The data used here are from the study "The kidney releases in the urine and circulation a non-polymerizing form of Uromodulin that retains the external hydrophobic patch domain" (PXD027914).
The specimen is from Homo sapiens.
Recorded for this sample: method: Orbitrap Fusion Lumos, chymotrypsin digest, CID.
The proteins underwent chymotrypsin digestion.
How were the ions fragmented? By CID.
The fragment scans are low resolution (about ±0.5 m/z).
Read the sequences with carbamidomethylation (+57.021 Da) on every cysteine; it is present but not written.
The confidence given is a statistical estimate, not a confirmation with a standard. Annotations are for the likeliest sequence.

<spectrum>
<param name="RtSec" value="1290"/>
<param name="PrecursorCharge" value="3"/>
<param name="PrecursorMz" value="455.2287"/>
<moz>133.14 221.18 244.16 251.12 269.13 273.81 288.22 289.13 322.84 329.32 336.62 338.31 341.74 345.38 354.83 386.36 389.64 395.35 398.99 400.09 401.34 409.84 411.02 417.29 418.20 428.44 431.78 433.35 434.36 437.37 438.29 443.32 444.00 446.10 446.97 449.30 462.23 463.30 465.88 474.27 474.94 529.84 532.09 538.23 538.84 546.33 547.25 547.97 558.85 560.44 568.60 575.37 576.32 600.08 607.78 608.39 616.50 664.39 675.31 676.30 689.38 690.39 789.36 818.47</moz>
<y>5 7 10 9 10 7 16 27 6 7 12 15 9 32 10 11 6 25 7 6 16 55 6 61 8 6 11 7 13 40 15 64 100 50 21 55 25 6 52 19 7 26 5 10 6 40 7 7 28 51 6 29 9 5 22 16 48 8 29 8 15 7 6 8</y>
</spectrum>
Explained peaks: y1 133.14, b2 251.12, y4(2+) 273.81, b5(2+) 288.22, y2 289.13, y5-H2O(2+) 329.32, y5(2+) 338.31, b6(2+) 345.38, y6-H2O(2+) 386.36, y6(2+) 395.35, b7(2+) 409.84, y3 417.29, y3 M+1 418.20, precursor-H2O(3+) 449.30, b4 462.23, b4 M+1 463.30, b8(2+) 474.27, b9(2+) 538.23, y4 546.33, y4 M+1 547.25, b5 575.37, b5 M+1 576.32, b10-NH3(2+) or b10-H2O(2+) 607.78, b10(2+) 616.50, y5 675.31, y5 M+1 676.30, b6 689.38, b6 M+1 690.39, y6 789.36, b7 818.47
Best candidate: HLPNLNEEQRN (prob. 0.99)
Modifications: none | Precursor mass error: +0.2 ppm | Bonds covered: 8 of 10 | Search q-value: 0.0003 | From protein: Immunoglobulin G-binding protein A (spa, P38507) | Neutral mass: 1362.664 Da | Peptide ends: one end was not made by the enzyme